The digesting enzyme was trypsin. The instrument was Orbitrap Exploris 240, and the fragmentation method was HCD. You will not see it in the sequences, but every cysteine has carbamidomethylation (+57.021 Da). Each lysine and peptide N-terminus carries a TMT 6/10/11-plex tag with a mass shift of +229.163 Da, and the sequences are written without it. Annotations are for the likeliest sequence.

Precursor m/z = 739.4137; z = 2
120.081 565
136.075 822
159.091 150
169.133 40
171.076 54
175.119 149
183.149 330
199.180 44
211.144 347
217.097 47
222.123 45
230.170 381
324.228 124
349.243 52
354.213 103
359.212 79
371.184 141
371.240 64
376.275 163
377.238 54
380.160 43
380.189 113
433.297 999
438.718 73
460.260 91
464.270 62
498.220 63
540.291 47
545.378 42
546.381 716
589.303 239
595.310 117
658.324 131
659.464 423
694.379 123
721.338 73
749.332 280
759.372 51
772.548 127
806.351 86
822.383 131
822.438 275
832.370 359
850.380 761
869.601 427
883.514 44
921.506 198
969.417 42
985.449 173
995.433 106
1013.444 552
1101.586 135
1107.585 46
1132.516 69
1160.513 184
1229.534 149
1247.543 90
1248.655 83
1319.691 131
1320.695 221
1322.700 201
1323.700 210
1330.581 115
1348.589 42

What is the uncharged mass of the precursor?
Mass (neutral) 1476.813 Da, computed as (m/z − 1.00728) × 2.

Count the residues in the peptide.
It contains 10 residues.

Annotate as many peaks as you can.
175.119 y1 +R | 371.240 y3 +PV | 883.514 y7 | 1101.586 y9 +SM | 377.238 b1 +F | 464.270 b2 +S | 595.310 b3 +M | 694.379 b4 +V | 822.438 b5 +Q | 921.506 b6 +V | 1107.585 b7 +W | 354.213 y3-NH3 | 540.291 y4-NH3 | 349.243 a1 | 120.081 F immonium | 159.091 W immonium | 230.170 tag ion

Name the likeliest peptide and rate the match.
FSMVQVWPVR [firm, 99%]

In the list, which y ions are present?
y1, y3, y7 and y9.

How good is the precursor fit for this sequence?
The mass error is +1.0 ppm, as the calculated m/z is 739.4130.

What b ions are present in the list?
b1, b2, b3, b4, b5, b6 and b7.

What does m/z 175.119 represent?
The signal at m/z 175.119 corresponds to y1, namely the last residue (R), charge 1+.